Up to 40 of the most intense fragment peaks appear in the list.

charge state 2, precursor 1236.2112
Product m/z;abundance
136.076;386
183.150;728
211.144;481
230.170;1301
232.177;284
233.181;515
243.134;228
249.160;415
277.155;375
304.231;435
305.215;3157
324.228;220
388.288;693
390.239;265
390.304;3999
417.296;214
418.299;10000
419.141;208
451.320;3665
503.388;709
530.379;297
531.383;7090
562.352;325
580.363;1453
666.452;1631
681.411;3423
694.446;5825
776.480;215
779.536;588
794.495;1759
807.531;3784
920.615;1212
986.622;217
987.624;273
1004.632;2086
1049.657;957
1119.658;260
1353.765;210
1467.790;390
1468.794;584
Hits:
#1 [+304.2071]-LLYLLESTDDPIITEK[+304.2071]	secure
Modified residues: a TMTpro tag on the N-terminus and a TMTpro tag on K16
Formula: C101[13C]14H189N19[15N]4O35
Theoretical neutral mass: 2470.4068 Da
Share of listed intensity explained: 93%
Bond coverage: 12 of 15
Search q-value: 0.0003
Precursor neutral mass: 2470.408 Da
Peak assignments: {"Y immonium": 136.076, "int. PI-CO": 183.150, "int. PI": 211.144, "int. LE": 243.134, "int. LY-CO": 249.160, "int. LY": 277.155, "tag ion": 305.215, "int. PII": 324.228, "int. LYL": 390.239, "a1": 390.304, "b1": 418.299, "int. STDD": 419.141, "y1": 451.320, "a2": 503.388, "b2": 531.383, "y2-H2O": 562.352, "y2": 580.363, "a3": 666.452, "y3": 681.411, "b3": 694.446, "y4-H2O": 776.480, "a4": 779.536, "y4": 794.495, "b4": 807.531, "b5": 920.615, "y6-H2O": 986.622, "y6": 1004.632, "b6": 1049.657, "y7": 1119.658, "b10": 1467.790, "b10 isotope": 1468.794}

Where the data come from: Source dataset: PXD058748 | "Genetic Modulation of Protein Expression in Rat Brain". organism=Rattus norvegicus. The sample: material: whole brain. Peptides were generated by digestion with trypsin. The measurements used Orbitrap Fusion as the mass spectrometer and HCD for fragmentation.